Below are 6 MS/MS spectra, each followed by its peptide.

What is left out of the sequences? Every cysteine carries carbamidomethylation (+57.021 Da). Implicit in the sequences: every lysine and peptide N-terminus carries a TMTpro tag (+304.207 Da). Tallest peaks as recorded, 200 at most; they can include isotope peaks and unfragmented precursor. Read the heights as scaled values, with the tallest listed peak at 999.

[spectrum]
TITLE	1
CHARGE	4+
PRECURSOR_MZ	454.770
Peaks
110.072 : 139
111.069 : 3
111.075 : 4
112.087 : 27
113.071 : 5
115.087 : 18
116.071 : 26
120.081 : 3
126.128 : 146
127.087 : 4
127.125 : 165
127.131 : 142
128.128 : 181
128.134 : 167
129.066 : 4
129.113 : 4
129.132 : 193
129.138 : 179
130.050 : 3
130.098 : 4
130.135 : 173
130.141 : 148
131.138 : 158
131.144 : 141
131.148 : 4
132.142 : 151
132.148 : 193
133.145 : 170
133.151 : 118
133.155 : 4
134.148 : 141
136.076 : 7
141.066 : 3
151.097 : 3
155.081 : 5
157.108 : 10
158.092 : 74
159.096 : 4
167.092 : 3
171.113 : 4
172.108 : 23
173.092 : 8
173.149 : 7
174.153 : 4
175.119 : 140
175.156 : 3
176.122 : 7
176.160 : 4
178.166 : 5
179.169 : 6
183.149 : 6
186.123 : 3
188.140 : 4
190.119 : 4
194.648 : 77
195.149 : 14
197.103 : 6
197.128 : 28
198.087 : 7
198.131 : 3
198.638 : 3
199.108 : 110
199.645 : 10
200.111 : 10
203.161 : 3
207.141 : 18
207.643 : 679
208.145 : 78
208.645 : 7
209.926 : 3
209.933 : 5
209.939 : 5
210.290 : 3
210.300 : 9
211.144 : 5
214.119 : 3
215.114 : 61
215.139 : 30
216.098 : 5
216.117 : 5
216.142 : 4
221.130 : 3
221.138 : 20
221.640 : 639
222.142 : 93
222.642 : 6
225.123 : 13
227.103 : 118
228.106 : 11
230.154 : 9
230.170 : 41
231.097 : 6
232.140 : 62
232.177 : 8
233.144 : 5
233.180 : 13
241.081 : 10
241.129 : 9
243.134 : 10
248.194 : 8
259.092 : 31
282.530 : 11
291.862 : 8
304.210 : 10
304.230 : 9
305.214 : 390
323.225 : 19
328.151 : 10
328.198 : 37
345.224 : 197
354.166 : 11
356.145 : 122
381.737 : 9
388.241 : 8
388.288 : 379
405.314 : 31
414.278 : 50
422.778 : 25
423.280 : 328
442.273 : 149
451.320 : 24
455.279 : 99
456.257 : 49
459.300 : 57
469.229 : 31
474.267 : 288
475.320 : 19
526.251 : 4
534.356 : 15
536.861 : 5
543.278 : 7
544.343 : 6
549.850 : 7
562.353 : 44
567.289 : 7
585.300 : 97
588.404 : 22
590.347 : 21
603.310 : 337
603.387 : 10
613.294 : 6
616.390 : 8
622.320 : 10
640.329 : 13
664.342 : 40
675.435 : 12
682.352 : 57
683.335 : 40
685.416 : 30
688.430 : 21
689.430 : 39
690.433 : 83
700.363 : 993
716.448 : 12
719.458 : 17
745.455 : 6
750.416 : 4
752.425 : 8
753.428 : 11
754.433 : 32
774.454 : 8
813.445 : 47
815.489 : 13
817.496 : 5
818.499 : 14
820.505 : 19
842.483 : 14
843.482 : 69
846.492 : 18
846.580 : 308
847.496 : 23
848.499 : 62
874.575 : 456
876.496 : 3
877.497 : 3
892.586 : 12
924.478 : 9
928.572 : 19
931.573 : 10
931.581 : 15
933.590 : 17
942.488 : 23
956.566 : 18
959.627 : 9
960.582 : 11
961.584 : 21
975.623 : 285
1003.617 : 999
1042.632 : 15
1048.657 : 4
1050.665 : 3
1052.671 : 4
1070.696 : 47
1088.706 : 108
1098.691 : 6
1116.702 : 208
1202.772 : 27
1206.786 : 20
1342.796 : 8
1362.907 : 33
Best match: HKELPEELGR
Confidence in the match: 99%
Not ruled out: nothing close
Elemental formula: C68[13C]14H136N18[15N]4O23
Calculated mass: 1815.0500 Da
Order not fixed by the main ion series: none
Explained peaks: 175.119 [y1], 232.140 [y2], 345.224 [y3], 474.267 [y4], 603.310 [y5], 700.363 [y6], 813.445 [y7], 942.488 [y8], 442.273 [b1], 221.640 [b1(2+)], 874.575 [b2], 1003.617 [b3], 1116.702 [b4], 1342.796 [b6], 157.108 [y1-18], 158.092 [y1-17], 215.114 [y2-17], 328.198 [y3-17], 456.257 [y4-18], 585.300 [y5-18], 682.352 [y6-18], 683.335 [y6-17], 924.478 [y8-18], 1098.691 [b4-18], 549.850 [b4-18(2+)], 414.278 [a1], 846.580 [a2], 975.623 [a3], 1088.706 [a4], 171.113 [int(LG)], 183.149 [int(LP-28)], 199.108 [int(PE-28)], 211.144 [int(LP)], 215.139 [int(EL-28)], 225.123 [int(EL-18)], 227.103 [int(PE)], 231.097 [int(EE-28)], 241.081 [int(EE-18)], 243.134 [int(EL)], 259.092 [int(EE)], 356.145 [int(PEE)], 469.229 [int(ELPE)], 526.251 [int(PEELG)], 534.356 [int(KE-28)], 544.343 [int(KE-18)], 562.353 [int(KE)], 675.435 [int(KEL)], 110.072 [imm. H], 112.087 [imm. R-17], 129.113 [imm. R], 305.214 [intact tag], 126.128 [reporter], 127.125 [reporter], 127.131 [reporter], 128.128 [reporter], 128.134 [reporter], 129.132 [reporter], 129.138 [reporter], 130.135 [reporter], 130.141 [reporter], 131.138 [reporter], 131.144 [reporter], 131.148 [reporter], 132.142 [reporter], 132.148 [reporter], 133.145 [reporter], 133.151 [reporter], 133.155 [reporter], 134.148 [reporter], 111.075 [imm. H iso1], 159.096 [y1-17 iso1], 176.122 [y1 iso1], 200.111 [int(PE-28) iso1], 216.117 [y2-17 iso1], 216.142 [int(EL-28) iso1], 222.142 [b1(2+) iso1], 222.642 [b1(2+) iso2], 228.106 [int(PE) iso1], 233.144 [y2 iso1]

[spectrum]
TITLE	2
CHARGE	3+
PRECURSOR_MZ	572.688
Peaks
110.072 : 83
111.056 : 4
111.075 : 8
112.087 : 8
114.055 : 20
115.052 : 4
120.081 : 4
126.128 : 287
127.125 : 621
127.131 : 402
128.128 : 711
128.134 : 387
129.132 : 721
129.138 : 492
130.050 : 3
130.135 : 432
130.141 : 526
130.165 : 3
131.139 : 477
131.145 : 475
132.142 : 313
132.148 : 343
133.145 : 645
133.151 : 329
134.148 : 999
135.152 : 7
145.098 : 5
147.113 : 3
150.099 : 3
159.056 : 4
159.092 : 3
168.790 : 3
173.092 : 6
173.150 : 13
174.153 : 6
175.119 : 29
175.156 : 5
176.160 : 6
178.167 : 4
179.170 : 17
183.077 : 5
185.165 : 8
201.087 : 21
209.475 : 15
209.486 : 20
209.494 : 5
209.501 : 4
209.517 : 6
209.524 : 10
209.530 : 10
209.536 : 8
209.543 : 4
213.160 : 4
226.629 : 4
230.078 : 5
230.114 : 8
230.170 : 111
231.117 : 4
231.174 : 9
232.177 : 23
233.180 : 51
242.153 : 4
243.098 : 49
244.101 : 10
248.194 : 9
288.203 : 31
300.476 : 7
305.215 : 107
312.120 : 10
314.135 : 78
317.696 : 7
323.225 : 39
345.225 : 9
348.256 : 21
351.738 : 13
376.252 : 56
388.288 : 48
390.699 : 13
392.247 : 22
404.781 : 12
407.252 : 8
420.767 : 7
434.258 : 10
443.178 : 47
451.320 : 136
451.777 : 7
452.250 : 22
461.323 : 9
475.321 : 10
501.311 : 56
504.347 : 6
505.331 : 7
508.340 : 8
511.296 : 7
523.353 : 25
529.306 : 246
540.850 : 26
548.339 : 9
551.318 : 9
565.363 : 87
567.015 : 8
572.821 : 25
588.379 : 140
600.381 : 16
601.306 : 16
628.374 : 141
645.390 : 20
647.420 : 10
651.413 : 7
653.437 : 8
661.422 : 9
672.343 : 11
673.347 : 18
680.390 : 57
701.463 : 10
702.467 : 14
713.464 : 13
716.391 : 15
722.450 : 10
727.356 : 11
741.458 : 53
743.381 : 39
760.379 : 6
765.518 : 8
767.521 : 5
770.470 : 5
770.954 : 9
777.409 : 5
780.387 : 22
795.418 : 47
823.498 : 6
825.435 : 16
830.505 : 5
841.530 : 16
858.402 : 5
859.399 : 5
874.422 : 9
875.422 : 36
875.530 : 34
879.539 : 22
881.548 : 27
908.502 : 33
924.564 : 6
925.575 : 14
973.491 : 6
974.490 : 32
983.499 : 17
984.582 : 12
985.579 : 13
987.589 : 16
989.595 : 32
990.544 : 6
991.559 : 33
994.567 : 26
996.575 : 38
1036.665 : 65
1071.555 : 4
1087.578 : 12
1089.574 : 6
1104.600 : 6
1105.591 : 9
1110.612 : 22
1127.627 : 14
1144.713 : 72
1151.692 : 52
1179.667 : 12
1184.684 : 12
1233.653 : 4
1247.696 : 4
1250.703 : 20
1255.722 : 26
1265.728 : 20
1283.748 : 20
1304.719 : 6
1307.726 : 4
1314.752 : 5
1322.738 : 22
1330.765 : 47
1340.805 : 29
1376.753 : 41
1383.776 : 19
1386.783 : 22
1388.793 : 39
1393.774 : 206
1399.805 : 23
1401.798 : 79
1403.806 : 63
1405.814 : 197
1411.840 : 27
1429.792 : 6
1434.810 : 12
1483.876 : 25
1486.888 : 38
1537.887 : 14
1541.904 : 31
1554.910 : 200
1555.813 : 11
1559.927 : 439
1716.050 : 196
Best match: AKLDDNK
Confidence in the match: 90%
Not ruled out: nothing close
Elemental formula: C57[13C]21H133N13[15N]6O22
Calculated mass: 1715.0399 Da
Order not fixed by the main ion series: none
Explained peaks: 451.320 [y1], 565.363 [y2], 680.390 [y3], 795.418 [y4], 908.502 [y5], 1340.805 [y6], 376.252 [b1], 404.781 [b2(2+)], 461.323 [b3(2+)], 1036.665 [b4], 1151.692 [b5], 1265.728 [b6], 548.339 [y2-17], 777.409 [y4-18], 348.256 [a1], 567.015 [p-17(3+)], 1716.050 [p], 305.215 [intact tag], 126.128 [reporter], 127.125 [reporter], 127.131 [reporter], 128.128 [reporter], 128.134 [reporter], 129.132 [reporter], 129.138 [reporter], 130.135 [reporter], 130.141 [reporter], 131.139 [reporter], 131.145 [reporter], 132.142 [reporter], 132.148 [reporter], 133.145 [reporter], 133.151 [reporter], 134.148 [reporter], 135.152 [reporter]

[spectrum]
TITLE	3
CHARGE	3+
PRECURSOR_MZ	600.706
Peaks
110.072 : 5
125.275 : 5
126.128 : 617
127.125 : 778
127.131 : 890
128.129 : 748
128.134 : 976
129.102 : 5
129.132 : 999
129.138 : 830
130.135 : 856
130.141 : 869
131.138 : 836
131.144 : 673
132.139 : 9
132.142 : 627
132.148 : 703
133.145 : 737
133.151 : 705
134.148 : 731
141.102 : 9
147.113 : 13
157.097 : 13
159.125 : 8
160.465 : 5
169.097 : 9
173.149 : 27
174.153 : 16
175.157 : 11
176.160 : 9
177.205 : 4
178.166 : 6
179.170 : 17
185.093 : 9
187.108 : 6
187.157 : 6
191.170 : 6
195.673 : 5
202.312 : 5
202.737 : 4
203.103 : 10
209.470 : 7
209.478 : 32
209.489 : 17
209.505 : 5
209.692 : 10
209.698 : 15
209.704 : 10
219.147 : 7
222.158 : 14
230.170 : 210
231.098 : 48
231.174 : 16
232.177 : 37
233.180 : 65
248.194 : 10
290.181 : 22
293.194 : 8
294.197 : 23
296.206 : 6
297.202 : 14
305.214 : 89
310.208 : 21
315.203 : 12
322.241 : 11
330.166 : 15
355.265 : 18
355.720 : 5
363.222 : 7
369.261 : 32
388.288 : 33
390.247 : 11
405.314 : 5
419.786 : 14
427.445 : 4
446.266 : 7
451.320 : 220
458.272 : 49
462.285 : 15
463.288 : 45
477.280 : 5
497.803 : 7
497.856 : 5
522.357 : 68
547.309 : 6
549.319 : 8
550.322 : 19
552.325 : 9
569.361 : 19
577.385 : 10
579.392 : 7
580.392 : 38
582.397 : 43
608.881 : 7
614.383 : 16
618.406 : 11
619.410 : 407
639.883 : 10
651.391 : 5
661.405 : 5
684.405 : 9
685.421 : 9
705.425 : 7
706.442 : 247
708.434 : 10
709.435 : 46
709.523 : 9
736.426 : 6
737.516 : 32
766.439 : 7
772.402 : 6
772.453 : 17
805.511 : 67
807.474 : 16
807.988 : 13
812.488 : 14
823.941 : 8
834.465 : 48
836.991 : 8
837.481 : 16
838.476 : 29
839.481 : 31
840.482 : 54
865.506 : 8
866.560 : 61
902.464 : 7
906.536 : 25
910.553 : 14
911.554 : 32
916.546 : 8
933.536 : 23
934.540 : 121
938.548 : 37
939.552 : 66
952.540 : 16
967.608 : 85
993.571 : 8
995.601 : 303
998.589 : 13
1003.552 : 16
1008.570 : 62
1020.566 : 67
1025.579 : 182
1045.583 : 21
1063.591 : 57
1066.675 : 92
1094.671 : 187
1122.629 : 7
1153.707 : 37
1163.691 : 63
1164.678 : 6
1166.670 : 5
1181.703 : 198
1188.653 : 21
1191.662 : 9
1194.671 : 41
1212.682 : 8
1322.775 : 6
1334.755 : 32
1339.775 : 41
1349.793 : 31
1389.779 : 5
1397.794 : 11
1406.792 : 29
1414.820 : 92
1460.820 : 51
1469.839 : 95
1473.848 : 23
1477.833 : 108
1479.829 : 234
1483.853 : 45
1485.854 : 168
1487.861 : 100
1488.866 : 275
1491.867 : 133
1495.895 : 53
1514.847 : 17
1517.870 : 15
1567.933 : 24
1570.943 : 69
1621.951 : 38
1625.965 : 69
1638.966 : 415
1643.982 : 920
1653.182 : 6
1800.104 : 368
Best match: KEEVSPAK
Confidence in the match: 99%
Not ruled out: nothing close
Elemental formula: C62[13C]21H141N13[15N]6O23
Calculated mass: 1799.0974 Da
Order not fixed by the main ion series: none
Explained peaks: 451.320 [y1], 522.357 [y2], 619.410 [y3], 310.208 [y3(2+)], 706.442 [y4], 805.511 [y5], 1063.591 [y7], 737.516 [b1], 369.261 [b1(2+)], 866.560 [b2], 995.601 [b3], 1094.671 [b4], 1181.703 [b5], 639.883 [b6(2+)], 1349.793 [b7], 916.546 [y6-18], 1045.583 [y7-18], 1163.691 [b5-18], 1164.678 [b5-17], 709.523 [a1], 967.608 [a3], 1066.675 [a4], 1153.707 [a5], 1800.104 [p], 305.214 [intact tag], 126.128 [reporter], 127.125 [reporter], 127.131 [reporter], 128.129 [reporter], 128.134 [reporter], 129.132 [reporter], 129.138 [reporter], 130.135 [reporter], 130.141 [reporter], 131.138 [reporter], 131.144 [reporter], 132.139 [reporter], 132.142 [reporter], 132.148 [reporter], 133.145 [reporter], 133.151 [reporter], 134.148 [reporter]

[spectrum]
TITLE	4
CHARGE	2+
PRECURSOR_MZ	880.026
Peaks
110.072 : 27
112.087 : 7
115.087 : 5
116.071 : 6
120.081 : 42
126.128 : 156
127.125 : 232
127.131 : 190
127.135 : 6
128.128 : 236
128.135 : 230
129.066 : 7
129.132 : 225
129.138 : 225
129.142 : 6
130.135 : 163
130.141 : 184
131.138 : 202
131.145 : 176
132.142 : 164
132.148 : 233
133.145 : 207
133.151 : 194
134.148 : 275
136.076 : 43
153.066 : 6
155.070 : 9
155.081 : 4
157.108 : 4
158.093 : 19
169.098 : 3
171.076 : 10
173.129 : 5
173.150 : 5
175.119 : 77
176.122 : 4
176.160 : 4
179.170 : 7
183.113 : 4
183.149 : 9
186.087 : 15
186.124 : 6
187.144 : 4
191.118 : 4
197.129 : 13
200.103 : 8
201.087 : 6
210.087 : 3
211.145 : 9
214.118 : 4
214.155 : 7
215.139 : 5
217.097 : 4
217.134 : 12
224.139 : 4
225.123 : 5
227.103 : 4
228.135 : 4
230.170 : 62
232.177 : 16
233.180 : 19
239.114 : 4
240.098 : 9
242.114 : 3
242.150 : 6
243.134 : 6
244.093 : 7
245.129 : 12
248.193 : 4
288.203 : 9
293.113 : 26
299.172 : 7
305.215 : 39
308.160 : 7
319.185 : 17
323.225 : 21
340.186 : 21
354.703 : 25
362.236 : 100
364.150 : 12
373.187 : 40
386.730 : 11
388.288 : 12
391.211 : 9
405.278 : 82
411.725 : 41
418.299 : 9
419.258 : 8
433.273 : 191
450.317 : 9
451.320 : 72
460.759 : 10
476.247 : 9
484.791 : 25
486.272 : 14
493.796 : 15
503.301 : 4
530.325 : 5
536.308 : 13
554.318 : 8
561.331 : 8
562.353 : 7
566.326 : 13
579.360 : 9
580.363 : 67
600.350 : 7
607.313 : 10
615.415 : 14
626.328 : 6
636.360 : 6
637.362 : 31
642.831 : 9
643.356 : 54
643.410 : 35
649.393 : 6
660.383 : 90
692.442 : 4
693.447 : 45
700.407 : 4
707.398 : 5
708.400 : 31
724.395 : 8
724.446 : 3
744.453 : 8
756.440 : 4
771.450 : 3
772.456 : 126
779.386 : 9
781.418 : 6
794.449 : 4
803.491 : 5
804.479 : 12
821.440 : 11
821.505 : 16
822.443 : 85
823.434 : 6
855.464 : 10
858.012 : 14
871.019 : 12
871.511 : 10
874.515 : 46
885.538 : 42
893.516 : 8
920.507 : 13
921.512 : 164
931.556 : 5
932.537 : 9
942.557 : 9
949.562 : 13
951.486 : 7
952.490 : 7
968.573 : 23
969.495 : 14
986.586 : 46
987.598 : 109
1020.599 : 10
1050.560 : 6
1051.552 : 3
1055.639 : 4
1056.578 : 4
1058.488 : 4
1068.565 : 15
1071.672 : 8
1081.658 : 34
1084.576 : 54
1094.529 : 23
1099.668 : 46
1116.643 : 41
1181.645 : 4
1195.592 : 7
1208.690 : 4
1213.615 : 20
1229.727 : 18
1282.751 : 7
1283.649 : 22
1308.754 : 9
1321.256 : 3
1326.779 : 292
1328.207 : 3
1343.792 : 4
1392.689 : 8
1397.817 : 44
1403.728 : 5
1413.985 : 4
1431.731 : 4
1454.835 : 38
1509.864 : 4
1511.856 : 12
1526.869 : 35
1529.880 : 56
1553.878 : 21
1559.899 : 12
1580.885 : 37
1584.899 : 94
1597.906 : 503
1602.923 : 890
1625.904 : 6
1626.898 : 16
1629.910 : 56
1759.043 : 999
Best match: GAPLEITLPFQLR
Confidence in the match: 99%
Not ruled out: nothing close
Elemental formula: C76[13C]7H136N18[15N]2O21
Calculated mass: 1758.0364 Da
Order not fixed by the main ion series: P9-F10
Explained peaks: 175.119 [y1], 288.203 [y2], 660.383 [y5], 874.515 [y7], 987.598 [y8], 1116.643 [y9], 1229.727 [y10], 1326.779 [y11], 1397.817 [y12], 362.236 [b1], 433.273 [b2], 530.325 [b3], 643.410 [b4], 772.456 [b5], 885.538 [b6], 986.586 [b7], 1099.668 [b8], 1343.792 [b10], 157.108 [y1-18], 158.093 [y1-17], 643.356 [y5-17], 756.440 [y6-17], 968.573 [b7-18], 1081.658 [b8-18], 1454.835 [b11-17], 405.278 [a2], 615.415 [a4], 744.453 [a5], 1071.672 [a8], 871.019 [p-18(2+)], 1759.043 [p], 340.186 [int(PLE)], 373.187 [int(PFQ)], 486.272 [int(LPFQ)], 554.318 [int(PLEIT)], 112.087 [imm. R-17], 120.081 [imm. F], 305.215 [intact tag], 126.128 [reporter], 127.125 [reporter], 127.131 [reporter], 127.135 [reporter], 128.128 [reporter], 128.135 [reporter], 129.132 [reporter], 129.138 [reporter], 129.142 [reporter], 130.135 [reporter], 130.141 [reporter], 131.138 [reporter], 131.145 [reporter], 132.142 [reporter], 132.148 [reporter], 133.145 [reporter], 133.151 [reporter], 134.148 [reporter], 176.122 [y1 iso1]

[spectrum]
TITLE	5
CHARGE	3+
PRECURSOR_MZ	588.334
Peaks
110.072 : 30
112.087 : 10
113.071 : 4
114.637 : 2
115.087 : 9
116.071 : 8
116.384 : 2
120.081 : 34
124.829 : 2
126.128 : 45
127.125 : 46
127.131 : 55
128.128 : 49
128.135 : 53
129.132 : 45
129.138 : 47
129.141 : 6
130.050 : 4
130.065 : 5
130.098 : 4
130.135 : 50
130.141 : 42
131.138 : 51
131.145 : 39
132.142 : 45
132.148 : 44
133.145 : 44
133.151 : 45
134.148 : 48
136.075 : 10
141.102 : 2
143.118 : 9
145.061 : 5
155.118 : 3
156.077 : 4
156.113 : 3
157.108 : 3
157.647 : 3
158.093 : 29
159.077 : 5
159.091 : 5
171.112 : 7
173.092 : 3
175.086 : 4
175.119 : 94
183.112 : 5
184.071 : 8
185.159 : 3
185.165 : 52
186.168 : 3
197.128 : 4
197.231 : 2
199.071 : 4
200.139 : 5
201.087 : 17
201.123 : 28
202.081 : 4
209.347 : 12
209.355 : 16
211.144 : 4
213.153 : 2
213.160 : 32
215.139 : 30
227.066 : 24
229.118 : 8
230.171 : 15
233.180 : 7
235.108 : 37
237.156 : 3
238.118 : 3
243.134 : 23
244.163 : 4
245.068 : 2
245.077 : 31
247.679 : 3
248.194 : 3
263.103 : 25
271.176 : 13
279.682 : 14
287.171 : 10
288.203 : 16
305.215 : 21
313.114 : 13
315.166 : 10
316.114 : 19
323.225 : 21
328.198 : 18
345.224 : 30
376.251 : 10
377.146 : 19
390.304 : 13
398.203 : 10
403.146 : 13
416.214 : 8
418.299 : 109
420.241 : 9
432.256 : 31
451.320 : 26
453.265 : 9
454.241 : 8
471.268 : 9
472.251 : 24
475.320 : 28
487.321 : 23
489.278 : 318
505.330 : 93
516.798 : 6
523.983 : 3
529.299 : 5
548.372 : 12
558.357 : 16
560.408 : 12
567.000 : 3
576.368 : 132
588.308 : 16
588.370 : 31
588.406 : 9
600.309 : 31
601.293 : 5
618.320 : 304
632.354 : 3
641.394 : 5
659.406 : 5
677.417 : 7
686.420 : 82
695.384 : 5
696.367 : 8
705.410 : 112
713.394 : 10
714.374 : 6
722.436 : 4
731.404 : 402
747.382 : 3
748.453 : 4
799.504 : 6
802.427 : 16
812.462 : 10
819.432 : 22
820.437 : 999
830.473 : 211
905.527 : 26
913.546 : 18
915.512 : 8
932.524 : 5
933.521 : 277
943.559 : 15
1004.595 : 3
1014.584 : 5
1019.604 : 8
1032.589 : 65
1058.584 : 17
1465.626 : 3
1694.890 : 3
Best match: LSAEDIVLEGSGLR
Confidence in the match: 99%
Not ruled out: nothing close
Elemental formula: C70[13C]7H132N18[15N]2O26
Calculated mass: 1761.9797 Da
Order not fixed by the main ion series: none
Explained peaks: 175.119 [y1], 288.203 [y2], 345.224 [y3], 432.256 [y4], 489.278 [y5], 618.320 [y6], 731.404 [y7], 830.473 [y8], 943.559 [y9], 1058.584 [y10], 418.299 [b1], 505.330 [b2], 576.368 [b3], 705.410 [b4], 820.437 [b5], 933.521 [b6], 1032.589 [b7], 157.108 [y1-18], 158.093 [y1-17], 271.176 [y2-17], 328.198 [y3-17], 471.268 [y5-18], 472.251 [y5-17], 600.309 [y6-18], 601.293 [y6-17], 713.394 [y7-18], 714.374 [y7-17], 812.462 [y8-18], 487.321 [b2-18], 558.357 [b3-18], 802.427 [b5-18], 915.512 [b6-18], 1014.584 [b7-18], 390.304 [a1], 548.372 [a3], 677.417 [a4], 905.527 [a6], 1004.595 [a7], 143.118 [int(GL-28)], 145.061 [int(GS)], 159.077 [int(SA)], 171.112 [int(GL)], 173.092 [int(AE-28)], 184.071 [int(GSG-18)], 185.165 [int(IV-28)], 201.087 [int(AE)], 201.123 [int(DI-28)], 202.081 [int(GSG)], 213.160 [int(IV)], 215.139 [int(LE-28)], 227.066 [int(ED-18)], 229.118 [int(DI)], 243.134 [int(LE)], 245.077 [int(ED)], 315.166 [int(GSGL)], 316.114 [int(AED)], 403.146 [int(SAED)], 112.087 [imm. R-17], 305.215 [intact tag], 126.128 [reporter], 127.125 [reporter], 127.131 [reporter], 128.128 [reporter], 128.135 [reporter], 129.132 [reporter], 129.138 [reporter], 129.141 [reporter], 130.135 [reporter], 130.141 [reporter], 131.138 [reporter], 131.145 [reporter], 132.142 [reporter], 132.148 [reporter], 133.145 [reporter], 133.151 [reporter], 134.148 [reporter], 186.168 [int(IV-28) iso1]

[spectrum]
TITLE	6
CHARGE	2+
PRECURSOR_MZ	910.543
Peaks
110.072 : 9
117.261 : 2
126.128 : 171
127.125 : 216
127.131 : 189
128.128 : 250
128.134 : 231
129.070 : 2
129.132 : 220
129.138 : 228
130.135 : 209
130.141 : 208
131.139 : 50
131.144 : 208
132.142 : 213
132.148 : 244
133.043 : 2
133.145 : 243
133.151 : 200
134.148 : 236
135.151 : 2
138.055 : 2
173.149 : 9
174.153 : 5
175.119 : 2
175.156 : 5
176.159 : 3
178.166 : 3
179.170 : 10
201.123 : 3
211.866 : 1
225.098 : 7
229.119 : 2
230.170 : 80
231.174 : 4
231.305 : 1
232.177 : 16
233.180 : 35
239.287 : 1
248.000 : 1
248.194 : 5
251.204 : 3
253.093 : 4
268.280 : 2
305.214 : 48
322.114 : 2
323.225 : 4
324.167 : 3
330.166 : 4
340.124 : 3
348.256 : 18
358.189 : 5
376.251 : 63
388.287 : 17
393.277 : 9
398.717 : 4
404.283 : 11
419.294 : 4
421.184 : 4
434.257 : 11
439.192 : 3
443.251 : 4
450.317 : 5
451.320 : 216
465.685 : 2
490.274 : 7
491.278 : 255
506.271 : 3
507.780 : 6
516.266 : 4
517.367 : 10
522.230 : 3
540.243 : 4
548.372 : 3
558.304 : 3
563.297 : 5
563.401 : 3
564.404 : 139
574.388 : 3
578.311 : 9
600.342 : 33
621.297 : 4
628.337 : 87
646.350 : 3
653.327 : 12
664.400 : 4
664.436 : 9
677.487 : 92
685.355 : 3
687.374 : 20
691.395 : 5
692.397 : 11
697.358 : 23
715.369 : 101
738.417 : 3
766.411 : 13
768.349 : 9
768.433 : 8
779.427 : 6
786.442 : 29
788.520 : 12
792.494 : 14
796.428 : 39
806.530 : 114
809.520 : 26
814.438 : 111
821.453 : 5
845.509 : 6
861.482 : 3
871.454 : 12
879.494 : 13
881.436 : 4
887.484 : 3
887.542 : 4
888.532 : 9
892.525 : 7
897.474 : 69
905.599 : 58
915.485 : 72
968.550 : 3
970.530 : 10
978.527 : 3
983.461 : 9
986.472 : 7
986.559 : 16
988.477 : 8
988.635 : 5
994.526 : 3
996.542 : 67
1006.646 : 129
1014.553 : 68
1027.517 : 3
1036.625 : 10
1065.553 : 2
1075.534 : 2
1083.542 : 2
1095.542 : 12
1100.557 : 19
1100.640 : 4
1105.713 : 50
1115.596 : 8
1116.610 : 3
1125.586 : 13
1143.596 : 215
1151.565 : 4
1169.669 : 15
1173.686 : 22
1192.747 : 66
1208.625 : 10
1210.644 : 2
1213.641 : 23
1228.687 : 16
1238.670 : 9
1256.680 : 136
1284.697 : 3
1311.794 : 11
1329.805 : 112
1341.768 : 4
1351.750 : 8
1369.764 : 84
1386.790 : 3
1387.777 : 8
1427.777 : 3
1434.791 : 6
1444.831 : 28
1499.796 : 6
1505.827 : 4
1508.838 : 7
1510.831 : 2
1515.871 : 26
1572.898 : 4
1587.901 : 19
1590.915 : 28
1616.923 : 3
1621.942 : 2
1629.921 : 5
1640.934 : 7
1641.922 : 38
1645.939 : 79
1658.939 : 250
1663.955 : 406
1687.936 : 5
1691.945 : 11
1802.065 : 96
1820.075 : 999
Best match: ADHSVTVEILK
Confidence in the match: 99%
Not ruled out: nothing close
Elemental formula: C69[13C]14H140N16[15N]4O24
Calculated mass: 1819.0700 Da
Order not fixed by the main ion series: none
Explained peaks: 451.320 [y1], 564.404 [y2], 677.487 [y3], 806.530 [y4], 905.599 [y5], 1006.646 [y6], 1105.713 [y7], 1192.747 [y8], 1329.805 [y9], 1444.831 [y10], 376.251 [b1], 491.278 [b2], 628.337 [b3], 715.369 [b4], 814.438 [b5], 915.485 [b6], 1014.553 [b7], 507.780 [b7(2+)], 1143.596 [b8], 1256.680 [b9], 1369.764 [b10], 788.520 [y4-18], 988.635 [y6-18], 1311.794 [y9-18], 697.358 [b4-18], 796.428 [b5-18], 398.717 [b5-18(2+)], 897.474 [b6-18], 996.542 [b7-18], 1125.586 [b8-18], 563.297 [b8-18(2+)], 1238.670 [b9-18], 1351.750 [b10-18], 348.256 [a1], 600.342 [a3], 687.374 [a4], 786.442 [a5], 887.484 [a6], 986.559 [a7], 1115.596 [a8], 1228.687 [a9], 1341.768 [a10], 1820.075 [p], 201.123 [int(VT)], 225.098 [int(HS)], 229.119 [int(VE)], 253.093 [int(DH)], 322.114 [int(DHS-18)], 324.167 [int(HSV)], 330.166 [int(TVE)], 340.124 [int(DHS)], 439.192 [int(DHSV)], 443.251 [int(TVEI)], 110.072 [imm. H], 305.214 [intact tag], 126.128 [reporter], 127.125 [reporter], 127.131 [reporter], 128.128 [reporter], 128.134 [reporter], 129.132 [reporter], 129.138 [reporter], 130.135 [reporter], 130.141 [reporter], 131.139 [reporter], 131.144 [reporter], 132.142 [reporter], 132.148 [reporter], 133.145 [reporter], 133.151 [reporter], 134.148 [reporter], 135.151 [reporter]

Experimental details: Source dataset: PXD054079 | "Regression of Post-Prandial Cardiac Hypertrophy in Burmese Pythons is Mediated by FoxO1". The analysed material came from Python bivittatus. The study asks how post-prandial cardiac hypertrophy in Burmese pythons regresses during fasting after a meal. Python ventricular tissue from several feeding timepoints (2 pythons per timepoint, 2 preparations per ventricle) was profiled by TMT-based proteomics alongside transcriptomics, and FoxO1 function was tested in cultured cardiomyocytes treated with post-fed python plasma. The proteins had been digested by trypsin. Instrument | Q Exactive HF-X. Fragments with a clear isotope pattern were recalculated as singly charged ions.